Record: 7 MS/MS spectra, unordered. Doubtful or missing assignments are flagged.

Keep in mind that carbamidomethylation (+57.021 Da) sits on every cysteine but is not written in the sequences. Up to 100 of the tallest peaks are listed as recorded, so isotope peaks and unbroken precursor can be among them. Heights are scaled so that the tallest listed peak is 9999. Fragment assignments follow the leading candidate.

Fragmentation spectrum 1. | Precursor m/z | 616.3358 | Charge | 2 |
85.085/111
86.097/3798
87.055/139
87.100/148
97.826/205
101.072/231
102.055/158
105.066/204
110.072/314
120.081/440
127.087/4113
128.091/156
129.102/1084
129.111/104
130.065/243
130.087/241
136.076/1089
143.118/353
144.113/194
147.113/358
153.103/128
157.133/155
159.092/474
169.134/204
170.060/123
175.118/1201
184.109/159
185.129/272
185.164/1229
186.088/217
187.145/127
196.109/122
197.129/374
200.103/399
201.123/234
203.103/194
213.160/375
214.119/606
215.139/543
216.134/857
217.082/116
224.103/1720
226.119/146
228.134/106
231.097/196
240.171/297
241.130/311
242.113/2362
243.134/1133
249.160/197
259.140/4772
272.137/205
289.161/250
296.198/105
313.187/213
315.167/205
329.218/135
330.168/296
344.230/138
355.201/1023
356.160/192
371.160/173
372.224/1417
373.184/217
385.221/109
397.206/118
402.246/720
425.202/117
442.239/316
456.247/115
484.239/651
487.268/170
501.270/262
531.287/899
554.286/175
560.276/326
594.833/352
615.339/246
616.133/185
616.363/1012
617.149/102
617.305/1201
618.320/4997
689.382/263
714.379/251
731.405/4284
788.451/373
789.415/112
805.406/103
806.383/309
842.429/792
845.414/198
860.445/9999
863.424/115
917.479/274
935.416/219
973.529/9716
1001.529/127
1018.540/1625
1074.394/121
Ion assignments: -
Peptide: unassigned
Measured neutral mass: 1230.657 Da

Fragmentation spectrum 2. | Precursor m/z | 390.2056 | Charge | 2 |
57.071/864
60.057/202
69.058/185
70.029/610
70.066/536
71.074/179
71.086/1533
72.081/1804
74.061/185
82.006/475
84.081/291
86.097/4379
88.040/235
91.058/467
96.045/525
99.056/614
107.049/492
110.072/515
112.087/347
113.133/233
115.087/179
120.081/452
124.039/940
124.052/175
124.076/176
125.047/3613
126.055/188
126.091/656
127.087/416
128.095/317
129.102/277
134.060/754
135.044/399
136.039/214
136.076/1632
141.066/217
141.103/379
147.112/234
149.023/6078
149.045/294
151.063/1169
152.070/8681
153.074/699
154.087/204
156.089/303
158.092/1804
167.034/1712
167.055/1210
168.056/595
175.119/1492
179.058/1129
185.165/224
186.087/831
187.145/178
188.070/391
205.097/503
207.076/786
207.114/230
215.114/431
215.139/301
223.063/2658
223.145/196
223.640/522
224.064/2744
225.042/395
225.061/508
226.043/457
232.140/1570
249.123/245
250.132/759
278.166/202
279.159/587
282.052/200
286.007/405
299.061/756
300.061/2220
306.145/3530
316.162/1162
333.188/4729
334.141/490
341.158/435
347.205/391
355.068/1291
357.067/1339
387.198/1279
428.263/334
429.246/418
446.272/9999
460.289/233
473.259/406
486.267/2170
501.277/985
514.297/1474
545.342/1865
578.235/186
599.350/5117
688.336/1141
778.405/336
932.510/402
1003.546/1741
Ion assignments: -
Peptide: not identified
Measured neutral mass: 778.397 Da

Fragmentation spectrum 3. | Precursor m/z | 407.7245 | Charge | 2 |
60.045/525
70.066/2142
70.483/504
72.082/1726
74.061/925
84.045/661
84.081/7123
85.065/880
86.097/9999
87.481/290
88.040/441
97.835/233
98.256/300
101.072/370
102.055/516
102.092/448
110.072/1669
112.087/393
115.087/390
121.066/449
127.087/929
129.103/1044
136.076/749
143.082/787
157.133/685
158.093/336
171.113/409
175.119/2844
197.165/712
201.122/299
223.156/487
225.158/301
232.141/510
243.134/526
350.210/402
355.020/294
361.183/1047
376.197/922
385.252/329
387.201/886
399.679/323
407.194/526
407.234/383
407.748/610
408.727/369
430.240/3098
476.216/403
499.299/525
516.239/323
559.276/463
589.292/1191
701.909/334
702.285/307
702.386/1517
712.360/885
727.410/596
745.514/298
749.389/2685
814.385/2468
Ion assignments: -
Peptide: none found
Measured neutral mass: 813.434 Da

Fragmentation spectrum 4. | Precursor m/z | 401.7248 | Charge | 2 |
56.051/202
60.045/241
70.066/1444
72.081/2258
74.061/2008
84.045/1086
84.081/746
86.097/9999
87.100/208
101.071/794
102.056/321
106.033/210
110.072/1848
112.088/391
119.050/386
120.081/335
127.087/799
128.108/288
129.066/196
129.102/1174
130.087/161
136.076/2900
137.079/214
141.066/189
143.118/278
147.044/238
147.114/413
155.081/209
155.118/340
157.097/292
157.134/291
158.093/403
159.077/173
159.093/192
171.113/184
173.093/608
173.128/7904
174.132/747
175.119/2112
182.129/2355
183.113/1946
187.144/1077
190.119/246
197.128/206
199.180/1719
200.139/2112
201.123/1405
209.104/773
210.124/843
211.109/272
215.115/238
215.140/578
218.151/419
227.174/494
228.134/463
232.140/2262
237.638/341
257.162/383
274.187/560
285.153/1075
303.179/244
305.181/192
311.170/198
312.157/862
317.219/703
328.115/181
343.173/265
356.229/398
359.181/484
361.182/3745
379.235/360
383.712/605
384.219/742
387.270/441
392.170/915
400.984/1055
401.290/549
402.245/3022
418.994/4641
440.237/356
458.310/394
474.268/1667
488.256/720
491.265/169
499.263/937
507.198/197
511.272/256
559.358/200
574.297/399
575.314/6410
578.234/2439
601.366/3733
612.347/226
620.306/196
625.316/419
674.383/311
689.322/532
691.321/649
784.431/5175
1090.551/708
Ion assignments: 175.119 [y_1 +R]; 232.140 [y_2 +G]; 361.182 [y_3 +E]; 474.268 [y_4 +L]; 237.638 [y_4^2+]; 575.314 [y_5 +T]; 674.383 [y_6 +V]; 228.134 [b_2 +QV]; 158.093 [y_1-NH3]; 215.115 [y_2-NH3]; 343.173 [y_3-H2O]; 210.124 [b_2-H2O]; 211.109 [b_2-NH3]; 311.170 [b_3-H2O]; 312.157 [b_3-NH3]; 101.071 [a_1]; 200.139 [a_2]; 72.081 [immonium V]; 74.061 [immonium T]; 84.045 [immonium E-H2O]; 86.097 [immonium L/I]; 102.056 [immonium E]; 112.088 [immonium R-NH3]; 87.100 [immonium L/I isotope]
Peptide: QVTLEGR
Estimated probability: 98%
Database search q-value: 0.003
Measured neutral mass: 801.435 Da
Residues whose order the peaks leave open: none

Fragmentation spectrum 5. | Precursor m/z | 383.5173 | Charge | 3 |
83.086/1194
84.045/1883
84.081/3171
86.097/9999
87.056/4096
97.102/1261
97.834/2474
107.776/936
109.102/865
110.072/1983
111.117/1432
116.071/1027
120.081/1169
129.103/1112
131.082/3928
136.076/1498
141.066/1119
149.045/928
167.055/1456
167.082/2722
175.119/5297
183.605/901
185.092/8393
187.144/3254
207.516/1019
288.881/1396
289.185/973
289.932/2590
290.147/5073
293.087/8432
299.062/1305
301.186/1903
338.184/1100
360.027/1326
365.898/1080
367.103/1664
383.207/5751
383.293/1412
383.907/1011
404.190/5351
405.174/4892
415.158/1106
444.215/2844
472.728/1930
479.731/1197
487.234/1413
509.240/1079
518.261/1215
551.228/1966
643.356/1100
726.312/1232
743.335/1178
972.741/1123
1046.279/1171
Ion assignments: -
Peptide: unknown
Measured neutral mass: 1147.530 Da

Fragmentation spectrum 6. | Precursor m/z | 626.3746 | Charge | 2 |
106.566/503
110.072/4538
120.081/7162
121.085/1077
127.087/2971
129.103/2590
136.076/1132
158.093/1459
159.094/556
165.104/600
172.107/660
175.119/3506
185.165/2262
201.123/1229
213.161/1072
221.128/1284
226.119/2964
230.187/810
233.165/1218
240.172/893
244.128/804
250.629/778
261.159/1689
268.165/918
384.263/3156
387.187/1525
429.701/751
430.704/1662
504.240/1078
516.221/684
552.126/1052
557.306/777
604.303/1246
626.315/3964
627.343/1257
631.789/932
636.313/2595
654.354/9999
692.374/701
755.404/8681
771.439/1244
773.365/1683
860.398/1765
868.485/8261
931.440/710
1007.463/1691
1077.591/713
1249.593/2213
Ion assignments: -
Peptide: no reliable match
Measured neutral mass: 1250.735 Da

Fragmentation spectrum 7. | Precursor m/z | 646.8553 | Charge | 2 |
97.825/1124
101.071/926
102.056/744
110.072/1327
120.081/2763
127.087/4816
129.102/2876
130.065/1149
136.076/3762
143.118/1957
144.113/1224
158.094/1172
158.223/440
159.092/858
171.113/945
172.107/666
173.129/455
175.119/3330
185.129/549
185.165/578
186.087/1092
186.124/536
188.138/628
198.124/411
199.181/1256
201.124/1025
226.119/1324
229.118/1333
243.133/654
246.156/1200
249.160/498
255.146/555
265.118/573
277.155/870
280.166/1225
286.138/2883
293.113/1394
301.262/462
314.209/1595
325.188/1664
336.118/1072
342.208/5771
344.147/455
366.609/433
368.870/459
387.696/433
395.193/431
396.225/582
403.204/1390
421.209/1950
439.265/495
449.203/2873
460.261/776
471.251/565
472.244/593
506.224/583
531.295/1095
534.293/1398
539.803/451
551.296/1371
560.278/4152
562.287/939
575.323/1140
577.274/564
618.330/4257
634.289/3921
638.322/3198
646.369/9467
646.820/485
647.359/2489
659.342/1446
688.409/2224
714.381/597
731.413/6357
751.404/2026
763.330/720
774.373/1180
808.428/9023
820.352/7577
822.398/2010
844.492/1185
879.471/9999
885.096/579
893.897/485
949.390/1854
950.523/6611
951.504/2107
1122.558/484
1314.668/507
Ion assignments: -
Peptide: unknown
Measured neutral mass: 1291.696 Da

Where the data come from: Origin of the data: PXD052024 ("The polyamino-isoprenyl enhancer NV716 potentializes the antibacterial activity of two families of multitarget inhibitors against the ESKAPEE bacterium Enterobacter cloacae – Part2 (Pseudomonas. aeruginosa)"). Source organism: Pseudomonas aeruginosa BWHPSA046. For digestion, trypsin was used. Spectrometer: Q Exactive Plus. The software merged each recognised isotope cluster into one peak at charge 1.